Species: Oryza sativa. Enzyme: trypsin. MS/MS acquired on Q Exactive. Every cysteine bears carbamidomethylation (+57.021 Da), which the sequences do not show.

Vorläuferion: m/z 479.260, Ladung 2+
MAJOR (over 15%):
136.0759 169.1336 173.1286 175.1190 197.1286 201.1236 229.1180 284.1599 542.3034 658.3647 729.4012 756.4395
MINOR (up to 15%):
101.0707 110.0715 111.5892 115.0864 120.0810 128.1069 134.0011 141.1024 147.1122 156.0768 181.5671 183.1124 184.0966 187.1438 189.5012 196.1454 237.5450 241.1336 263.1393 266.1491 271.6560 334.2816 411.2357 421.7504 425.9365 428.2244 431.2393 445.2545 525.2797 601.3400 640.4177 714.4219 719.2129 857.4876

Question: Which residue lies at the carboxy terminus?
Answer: It is arginine (R).

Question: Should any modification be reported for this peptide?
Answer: No, none.

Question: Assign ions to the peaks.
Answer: {"175.1190": "y1", "431.2393": "y3", "601.3400": "y5", "658.3647": "y6", "729.4012": "y7", "421.7504": "y8^2+", "229.1180": "b2", "201.1236": "a2", "101.0707": "imm(Q)"}

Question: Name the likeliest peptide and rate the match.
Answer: DLAGGLQQR
Confidence: 0.99
Lower-ranked matches: nothing close

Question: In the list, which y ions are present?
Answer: y1, y3, y5, y6, y7 and y8.

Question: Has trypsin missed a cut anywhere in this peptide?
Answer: Zero missed sites.

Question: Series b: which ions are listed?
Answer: b2.